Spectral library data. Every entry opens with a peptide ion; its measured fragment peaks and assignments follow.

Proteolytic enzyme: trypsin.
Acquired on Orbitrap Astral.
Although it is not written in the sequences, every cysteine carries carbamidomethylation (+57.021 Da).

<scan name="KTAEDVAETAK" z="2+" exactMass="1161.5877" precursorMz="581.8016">
<mz_values>129.102 130.087 147.113 175.119 218.150 230.150 319.197 332.057 338.182 357.070 358.067 360.052 448.238 503.141 517.273 518.208 518.702 519.277 526.715 527.215 537.182 540.721 545.255 549.227 559.216 559.709 560.210 572.795 573.287 614.287 618.344 631.314 715.366 733.371 759.374 844.403 862.414 933.452 998.476 1016.485 1034.500</mz_values>
<intensity_values>100 15 22 28 9 9 15 8 8 6 6 11 9 5 9 7 12 9 14 27 5 7 6 6 10 6 10 14 30 5 8 14 5 9 20 7 12 41 5 10 51</intensity_values>
<assignment>"y1-H2O" "y1-NH3" "y1" "" "y2" "b2" "y3" "" "" "" "" "" "y4" "" "" "" "" "y5" "" "" "" "" "b5" "" "" "" "" "parent-H2O 2+" "parent-NH3 2+" "" "y6" "" "b7" "y7" "" "b8" "y8" "y9" "b10-H2O" "b10" "y10"</assignment>
</scan>
Chance of being right: 99%